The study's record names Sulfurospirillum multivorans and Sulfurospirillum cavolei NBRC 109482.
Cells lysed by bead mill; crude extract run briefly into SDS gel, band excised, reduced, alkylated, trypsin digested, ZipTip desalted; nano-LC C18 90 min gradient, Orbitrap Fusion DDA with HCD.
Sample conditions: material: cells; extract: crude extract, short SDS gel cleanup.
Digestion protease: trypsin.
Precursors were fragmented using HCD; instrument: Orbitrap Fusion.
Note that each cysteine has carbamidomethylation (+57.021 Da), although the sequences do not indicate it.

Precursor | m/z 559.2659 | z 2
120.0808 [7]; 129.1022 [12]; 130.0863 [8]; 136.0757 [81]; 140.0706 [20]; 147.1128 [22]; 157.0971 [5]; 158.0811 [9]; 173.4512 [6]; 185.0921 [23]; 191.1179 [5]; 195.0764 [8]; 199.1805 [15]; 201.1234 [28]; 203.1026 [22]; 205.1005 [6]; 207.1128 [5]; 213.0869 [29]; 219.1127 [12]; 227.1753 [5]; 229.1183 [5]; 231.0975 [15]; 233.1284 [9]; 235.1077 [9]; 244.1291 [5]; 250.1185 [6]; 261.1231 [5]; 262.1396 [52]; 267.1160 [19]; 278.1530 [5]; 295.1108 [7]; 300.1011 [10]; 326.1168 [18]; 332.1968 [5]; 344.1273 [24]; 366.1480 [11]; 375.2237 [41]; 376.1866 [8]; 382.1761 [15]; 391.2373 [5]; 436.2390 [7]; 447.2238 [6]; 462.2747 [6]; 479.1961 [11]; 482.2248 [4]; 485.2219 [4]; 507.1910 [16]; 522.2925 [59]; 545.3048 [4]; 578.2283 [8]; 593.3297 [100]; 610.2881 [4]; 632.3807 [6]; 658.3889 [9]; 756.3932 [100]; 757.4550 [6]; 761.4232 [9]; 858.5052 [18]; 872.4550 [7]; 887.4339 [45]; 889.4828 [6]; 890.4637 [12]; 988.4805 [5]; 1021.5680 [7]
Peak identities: {"y1": 147.11, "y2": 262.14, "y3": 375.22, "y4": 522.29, "y5": 593.33, "y6": 756.39, "y7": 887.43, "y8": 988.48, "b2": 231.10, "y1-18": 129.10, "y1-17": 130.09, "y2-18": 244.13, "b2-18": 213.09, "b3-18": 344.13, "b4-18": 507.19, "b5-18": 578.23, "a2": 203.10, "int(AF-28)": 191.12, "int(LD-28)": 201.12, "int(YA-28)": 207.11, "int(AF)": 219.11, "int(LD)": 229.12, "int(YA)": 235.11, "int(MY-28)": 267.12, "int(MY)": 295.11, "int(AFL)": 332.20, "int(MYA)": 366.15, "int(FLD)": 376.19, "int(YAF)": 382.18, "int(AFLD)": 447.22, "imm(F)": 120.08, "imm(Y)": 136.08}
First choice: ETMYAFLDK
Est. probability: 0.99
Modified residues: none; Calculated monoisotopic mass: 1116.5161 Da; Precursor mass error: +1.0 ppm; Bonds covered: 8 of 8; Protein match: Large ribosomal subunit protein uL5 (rplE, A0AA86AQP0); Organism: Sulfurospirillum multivorans; Residues whose order the peaks leave open: none